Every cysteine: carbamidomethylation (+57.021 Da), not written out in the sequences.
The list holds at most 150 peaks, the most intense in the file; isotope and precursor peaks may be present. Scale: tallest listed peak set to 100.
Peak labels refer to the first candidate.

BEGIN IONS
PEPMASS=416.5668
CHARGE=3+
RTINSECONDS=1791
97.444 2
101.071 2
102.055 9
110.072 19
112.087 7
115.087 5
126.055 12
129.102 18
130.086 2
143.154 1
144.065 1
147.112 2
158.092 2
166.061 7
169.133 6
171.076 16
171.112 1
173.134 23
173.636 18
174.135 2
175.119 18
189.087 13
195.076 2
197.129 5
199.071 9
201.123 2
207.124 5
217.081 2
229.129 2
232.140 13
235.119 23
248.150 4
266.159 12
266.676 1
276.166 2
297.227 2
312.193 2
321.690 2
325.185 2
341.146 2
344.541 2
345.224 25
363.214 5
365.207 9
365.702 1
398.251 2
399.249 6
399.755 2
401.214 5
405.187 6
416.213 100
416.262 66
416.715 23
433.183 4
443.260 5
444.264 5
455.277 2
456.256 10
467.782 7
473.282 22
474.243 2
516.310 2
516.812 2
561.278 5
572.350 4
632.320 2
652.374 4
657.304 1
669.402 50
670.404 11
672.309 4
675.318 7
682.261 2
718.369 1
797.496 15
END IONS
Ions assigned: 175.119 [y1 +R], 232.140 [y2 +G], 345.224 [y3 +L], 473.282 [y4 +Q], 572.350 [y5 +V], 669.402 [y6 +P], 797.496 [y7 +K], 399.249 [y7^2], 467.782 [y8^2 +H], 516.310 [y9^2 +P], 344.541 [y9^3], 217.081 [b2 +ES], 158.092 [y1-NH3], 456.256 [y4-NH3], 652.374 [y6-NH3], 199.071 [b2-H2O], 433.183 [b4-H2O], 561.278 [b5-H2O], 102.055 [a1], 189.087 [a2], 169.133 [int(PV-CO)], 171.112 [int(LG)], 197.129 [int(PV)], 207.124 [int(PH-CO)], 235.119 [int(PH)], 266.159 [int(HK)], 325.185 [int(PVQ)], 363.214 [int(PHK)], 101.071 [immonium Q], 110.072 [immonium H], 112.087 [immonium R-NH3], 516.812 [y9^2 isotope], 670.404 [y6 isotope]
Best candidate: ESPHKPVQLGR
Chance of being right: 0.99
Molecular formula: C54H90N18O16
Monoisotopic mass: 1246.6782 Da
Error: +0.3 ppm
Order taken from the database: E1-S2

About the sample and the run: Digestion of the proteins employed trypsin. Instrument used: Q Exactive Plus.